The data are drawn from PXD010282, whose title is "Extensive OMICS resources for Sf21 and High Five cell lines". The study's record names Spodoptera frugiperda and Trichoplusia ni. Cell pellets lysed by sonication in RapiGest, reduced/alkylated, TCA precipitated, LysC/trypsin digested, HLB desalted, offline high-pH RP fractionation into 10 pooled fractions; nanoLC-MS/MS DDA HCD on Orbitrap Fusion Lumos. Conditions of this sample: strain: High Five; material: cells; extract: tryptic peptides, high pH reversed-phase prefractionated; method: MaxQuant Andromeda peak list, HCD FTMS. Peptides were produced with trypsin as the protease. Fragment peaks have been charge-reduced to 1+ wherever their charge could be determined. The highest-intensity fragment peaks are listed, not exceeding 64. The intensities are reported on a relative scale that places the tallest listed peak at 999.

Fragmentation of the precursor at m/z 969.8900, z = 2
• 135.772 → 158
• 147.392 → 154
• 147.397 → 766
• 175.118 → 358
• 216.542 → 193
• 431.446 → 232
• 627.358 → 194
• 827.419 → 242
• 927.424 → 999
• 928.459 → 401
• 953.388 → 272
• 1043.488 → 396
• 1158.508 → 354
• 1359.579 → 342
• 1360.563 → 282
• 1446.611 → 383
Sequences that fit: {"ESEM(+15.99)SSNDDTYNEVFR": "highly likely"}
Mass error: +3.6 ppm; Share of listed intensity explained: 43%; Measured neutral mass: 1937.765 Da; Stretches of unproven order: E1-M4, S6-N7, Y11-F15
Annotated peaks: 928.459 [y7] | 1043.488 [y8] | 1446.611 [y12] | 175.118 [y1] | 1158.508 [y9] | 1359.579 [y11] | 827.419 [y6]